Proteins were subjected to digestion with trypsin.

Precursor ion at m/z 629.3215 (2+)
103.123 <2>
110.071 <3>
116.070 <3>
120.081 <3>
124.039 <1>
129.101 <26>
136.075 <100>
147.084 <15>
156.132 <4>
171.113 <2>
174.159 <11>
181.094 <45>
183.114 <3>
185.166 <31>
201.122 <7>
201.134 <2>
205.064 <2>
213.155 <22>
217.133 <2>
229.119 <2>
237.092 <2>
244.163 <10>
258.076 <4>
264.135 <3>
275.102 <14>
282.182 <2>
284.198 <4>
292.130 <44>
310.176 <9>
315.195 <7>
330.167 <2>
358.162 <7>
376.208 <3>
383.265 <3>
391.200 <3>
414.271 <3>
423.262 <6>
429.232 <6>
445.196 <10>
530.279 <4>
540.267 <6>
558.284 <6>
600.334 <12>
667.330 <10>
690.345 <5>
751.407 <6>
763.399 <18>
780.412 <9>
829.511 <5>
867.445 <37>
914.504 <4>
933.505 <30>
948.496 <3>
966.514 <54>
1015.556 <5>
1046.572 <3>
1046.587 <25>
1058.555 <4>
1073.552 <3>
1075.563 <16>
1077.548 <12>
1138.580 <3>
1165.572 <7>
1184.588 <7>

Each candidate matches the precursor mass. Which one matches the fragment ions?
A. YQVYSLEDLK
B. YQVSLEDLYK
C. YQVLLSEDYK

Option B. Tally of matched b and y ions: 4 for A, 8 for B and 5 for C.

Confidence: 0.99
Fragment matches: 310.176 -> y2 +YK, 423.262 -> y3 +L, 667.330 -> y5 +ED, 780.412 -> y6 +L, 867.445 -> y7 +S, 966.514 -> y8 +V, 292.130 -> b2 +YQ, 391.200 -> b3 +V, 129.101 -> y1-H2O, 948.496 -> y8-H2O, 1077.548 -> y9-NH3, 275.102 -> b2-NH3, 264.135 -> a2, 183.114 -> int(SL-H2O), 201.122 -> int(SL), 229.119 -> int(DL), 330.167 -> int(SLE), 358.162 -> int(LED), 429.232 -> int(VSLE), 445.196 -> int(SLED), 136.075 -> immonium Y